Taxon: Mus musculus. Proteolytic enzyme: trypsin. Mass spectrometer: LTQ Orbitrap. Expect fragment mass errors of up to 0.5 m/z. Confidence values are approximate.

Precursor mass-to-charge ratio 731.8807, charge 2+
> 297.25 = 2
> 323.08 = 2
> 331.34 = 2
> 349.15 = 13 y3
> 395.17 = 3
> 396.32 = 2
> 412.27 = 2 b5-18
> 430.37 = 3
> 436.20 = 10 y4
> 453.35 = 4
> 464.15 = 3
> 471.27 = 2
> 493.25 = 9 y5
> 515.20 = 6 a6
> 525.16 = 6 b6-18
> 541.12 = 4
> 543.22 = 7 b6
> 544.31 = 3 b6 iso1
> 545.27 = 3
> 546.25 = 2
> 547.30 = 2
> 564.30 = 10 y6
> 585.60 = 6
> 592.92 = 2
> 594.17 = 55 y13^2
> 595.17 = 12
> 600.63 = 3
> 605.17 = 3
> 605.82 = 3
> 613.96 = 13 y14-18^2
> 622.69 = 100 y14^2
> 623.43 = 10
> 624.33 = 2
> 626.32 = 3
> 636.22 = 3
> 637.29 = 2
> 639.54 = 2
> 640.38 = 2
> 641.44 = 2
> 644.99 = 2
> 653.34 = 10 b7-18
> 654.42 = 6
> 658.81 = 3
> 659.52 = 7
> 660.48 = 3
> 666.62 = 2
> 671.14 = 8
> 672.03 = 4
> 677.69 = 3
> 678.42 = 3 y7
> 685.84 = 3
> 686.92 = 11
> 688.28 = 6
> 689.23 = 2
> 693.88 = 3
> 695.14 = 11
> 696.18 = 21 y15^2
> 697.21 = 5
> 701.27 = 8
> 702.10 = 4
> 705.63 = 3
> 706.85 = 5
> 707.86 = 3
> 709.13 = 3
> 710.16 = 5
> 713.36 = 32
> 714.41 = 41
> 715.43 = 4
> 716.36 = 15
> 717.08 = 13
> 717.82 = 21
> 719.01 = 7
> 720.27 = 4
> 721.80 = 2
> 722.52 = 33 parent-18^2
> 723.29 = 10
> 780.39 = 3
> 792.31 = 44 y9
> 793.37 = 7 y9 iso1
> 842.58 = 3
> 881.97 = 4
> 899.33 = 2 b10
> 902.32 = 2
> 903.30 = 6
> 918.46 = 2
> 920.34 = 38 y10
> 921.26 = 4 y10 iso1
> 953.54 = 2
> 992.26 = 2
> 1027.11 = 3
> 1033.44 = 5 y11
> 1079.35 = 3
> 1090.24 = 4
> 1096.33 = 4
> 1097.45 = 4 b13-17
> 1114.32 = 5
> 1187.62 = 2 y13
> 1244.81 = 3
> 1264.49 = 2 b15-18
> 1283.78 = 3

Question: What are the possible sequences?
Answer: AFGPGLQGGNAGSPAR[Label:13C(6)], 0.99

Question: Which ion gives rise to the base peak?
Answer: The peak at m/z 622.69 is assigned to y14^2, which represents the last 14 residues (GPGLQGGNAGSPAR), charge 2+.

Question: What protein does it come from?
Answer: Filamin-A (Flna, Q8BTM8), residues 1072 to 1087.

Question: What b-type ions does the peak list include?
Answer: b6 and b10.